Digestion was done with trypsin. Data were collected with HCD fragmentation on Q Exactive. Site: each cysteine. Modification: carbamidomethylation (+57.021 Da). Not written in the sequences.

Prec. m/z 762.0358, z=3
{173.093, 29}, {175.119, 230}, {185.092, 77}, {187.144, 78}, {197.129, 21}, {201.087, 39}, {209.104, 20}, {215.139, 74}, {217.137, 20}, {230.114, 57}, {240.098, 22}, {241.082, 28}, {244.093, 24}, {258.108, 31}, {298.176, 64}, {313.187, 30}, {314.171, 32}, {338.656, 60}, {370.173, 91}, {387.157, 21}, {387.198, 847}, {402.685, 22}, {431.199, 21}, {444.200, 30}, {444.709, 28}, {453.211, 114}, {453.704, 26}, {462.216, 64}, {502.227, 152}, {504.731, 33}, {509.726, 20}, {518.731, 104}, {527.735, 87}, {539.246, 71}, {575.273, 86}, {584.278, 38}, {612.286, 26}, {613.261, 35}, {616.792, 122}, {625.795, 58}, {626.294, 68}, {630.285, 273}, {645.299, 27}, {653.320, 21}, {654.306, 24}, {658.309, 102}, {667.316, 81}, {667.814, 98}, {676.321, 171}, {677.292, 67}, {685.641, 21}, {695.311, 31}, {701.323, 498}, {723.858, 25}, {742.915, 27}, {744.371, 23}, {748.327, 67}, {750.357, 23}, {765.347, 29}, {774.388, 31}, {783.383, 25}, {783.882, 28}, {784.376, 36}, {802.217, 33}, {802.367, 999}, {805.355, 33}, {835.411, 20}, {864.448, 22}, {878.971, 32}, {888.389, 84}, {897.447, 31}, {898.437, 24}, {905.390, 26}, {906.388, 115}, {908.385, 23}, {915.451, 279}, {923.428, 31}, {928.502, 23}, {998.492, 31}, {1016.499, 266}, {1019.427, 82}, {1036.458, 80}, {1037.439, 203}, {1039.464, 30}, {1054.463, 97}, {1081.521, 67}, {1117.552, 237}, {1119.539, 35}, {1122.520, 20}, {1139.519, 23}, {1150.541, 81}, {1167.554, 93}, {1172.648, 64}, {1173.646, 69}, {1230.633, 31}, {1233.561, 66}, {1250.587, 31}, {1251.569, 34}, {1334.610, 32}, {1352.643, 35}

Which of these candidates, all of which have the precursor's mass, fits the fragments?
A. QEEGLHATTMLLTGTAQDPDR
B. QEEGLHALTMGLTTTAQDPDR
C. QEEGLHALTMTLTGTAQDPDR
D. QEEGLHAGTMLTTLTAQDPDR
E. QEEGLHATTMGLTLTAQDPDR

D = QEEGLHAGTMLTTLTAQDPDR.

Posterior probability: 99%
Ion assignments:
y7 802.37
y3 387.20
y6 701.32
y8 915.45
y5 630.29
y9 1016.50
y10 1117.55
y1 175.12
b10-NH3 1037.44
b13-H2O(2+) 676.32
y4 502.23
b9-NH3 906.39
b9-H2O(2+) 453.21
b10-H2O(2+) 518.73
b10 1054.46
b11 1167.55
y3-NH3 370.17
b10(2+) 527.74
b11-H2O(2+) 575.27
b10-H2O 1036.46
LT-CO internal 187.14
LT internal 215.14
b5-H2O 539.25
b12-NH3(2+) 626.29
b6-NH3 677.29
b7-NH3 748.33
b9(2+) 462.22
b6-H2O(2+) 338.66
b12-H2O(2+) 625.80
a2 230.11
b11(2+) 584.28
y5-NH3 613.26
b12-NH3 1251.57
b8-NH3 805.36
b12-H2O 1250.59
b2 258.11
y9-H2O 998.49
y11 1230.63
y8-H2O 897.45
b9 923.43
TA internal 173.09
b7 765.35
b15-NH3(2+) 783.88
b2-NH3 241.08
b9-NH3(2+) 453.70
b15-H2O(2+) 783.38
y8-NH3 898.44
QD internal 244.09
b8-H2O(2+) 402.69
b2-H2O 240.10
LT-H2O internal 197.13
HA internal 209.10